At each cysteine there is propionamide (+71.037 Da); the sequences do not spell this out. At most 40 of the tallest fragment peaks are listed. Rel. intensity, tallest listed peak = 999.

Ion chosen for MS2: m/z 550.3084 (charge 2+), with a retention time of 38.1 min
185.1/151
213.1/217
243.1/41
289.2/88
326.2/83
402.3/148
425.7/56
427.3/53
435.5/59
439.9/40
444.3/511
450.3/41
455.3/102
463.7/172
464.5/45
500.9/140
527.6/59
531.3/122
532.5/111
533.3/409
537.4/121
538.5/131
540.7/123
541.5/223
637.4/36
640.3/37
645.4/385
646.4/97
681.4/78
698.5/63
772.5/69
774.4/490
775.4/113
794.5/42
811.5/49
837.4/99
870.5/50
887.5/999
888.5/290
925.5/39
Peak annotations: y2 +NR at 289.2, y3 +L at 402.3, y4 +E at 531.3, y5 +N at 645.4, y6 +E at 774.4, y7 +L at 887.5, y7(2+) at 444.3, y8(2+) +L at 500.9, b2 +VL at 213.1, b3 +L at 326.2, b4 +E at 455.3, b6 +NE at 698.5, b7 +L at 811.5, b8 +N at 925.5, y7-NH3 at 870.5, b6-NH3 at 681.4, b7-NH3 at 794.5, a2 at 185.1, a4 at 427.3, precursor-H2O(2+) at 541.5, y5+i at 646.4, y6+i at 775.4, y7+i at 888.5
Peptide call: VLLENELNR (prob. 99%)
Molecular formula: C47H82N14O16
Calculated monoisotopic mass: 1098.6033 Da
Precursor mass error: -1.0 ppm
Bond coverage: 8 of 8
Measured neutral mass: 1098.602 Da

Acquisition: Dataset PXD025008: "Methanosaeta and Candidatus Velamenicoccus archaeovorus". The sample: run type: fraction series; organism: Methanosaeta and Candidatus Velamenicoccus archaeovorus (enrichment culture); material: cells; medium: methanogenic medium with limonene as carbon source; fraction: gel slice 10. The enzyme used for digestion was trypsin. The measurements used LTQ Orbitrap Velos as the mass spectrometer and CID for fragmentation. Fragment m/z values are accurate only to about 0.5.